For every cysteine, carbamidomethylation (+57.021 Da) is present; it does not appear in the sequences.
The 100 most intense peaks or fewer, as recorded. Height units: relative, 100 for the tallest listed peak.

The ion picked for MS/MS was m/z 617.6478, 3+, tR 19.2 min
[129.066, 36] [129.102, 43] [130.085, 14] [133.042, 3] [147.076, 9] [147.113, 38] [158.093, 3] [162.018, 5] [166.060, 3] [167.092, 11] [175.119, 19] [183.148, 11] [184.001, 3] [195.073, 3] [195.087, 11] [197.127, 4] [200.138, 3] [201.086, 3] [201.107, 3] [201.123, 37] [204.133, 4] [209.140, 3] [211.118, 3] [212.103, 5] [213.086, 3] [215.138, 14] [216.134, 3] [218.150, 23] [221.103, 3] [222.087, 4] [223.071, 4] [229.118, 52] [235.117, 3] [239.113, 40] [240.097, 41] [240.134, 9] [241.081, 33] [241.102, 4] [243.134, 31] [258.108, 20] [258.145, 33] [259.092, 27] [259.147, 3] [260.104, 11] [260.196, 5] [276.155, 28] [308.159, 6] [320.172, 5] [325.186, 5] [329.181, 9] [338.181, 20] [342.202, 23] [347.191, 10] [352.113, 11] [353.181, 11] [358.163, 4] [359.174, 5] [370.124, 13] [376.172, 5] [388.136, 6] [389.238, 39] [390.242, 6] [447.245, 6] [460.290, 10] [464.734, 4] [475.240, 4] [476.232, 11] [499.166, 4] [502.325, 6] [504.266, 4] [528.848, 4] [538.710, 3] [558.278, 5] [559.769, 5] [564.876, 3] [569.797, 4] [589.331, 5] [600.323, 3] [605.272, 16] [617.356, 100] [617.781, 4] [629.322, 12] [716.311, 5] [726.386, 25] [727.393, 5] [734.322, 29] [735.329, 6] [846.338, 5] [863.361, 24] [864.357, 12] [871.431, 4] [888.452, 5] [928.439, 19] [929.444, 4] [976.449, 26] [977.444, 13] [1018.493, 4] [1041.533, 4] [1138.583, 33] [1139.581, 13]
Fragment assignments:
175.119 y1
460.290 y4
589.331 y5
726.386 y6
928.439 y8
464.734 y8^2+
1041.533 y9
1138.583 y10
569.797 y10^2+
239.113 b2
338.181 b3
158.093 y1-NH3
629.322 y11-H2O^2+
221.103 b2-H2O
320.172 b3-H2O
558.278 b5-H2O
211.118 a2
727.393 y6 iso1
929.444 y8 iso1
1139.581 y10 iso1
Proposed sequence: THVTHHPISDHEATLR
Chance of being right: 50%
Alternative assignments: THVTHHPLSDHEATLR (50%)
Precursor neutral mass: 1849.922 Da
Apparently also in the isolation window: EQLEEEEEAK, charge 2, m/z 617.28; its peaks: y1 147.113, y2 218.150, b2 258.108, y3 347.191, y4 476.232, y5 605.272, y6 734.322, y7 863.361, y8 976.449

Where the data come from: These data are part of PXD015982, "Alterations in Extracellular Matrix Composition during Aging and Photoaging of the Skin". Sample organism: Homo sapiens. Experimental condition: material: skin, forearm (sun-exposed); extract: cellular fraction (NaCl/CHAPS). Protein digestion was performed with trypsin. Acquisition was done on LTQ Orbitrap Velos.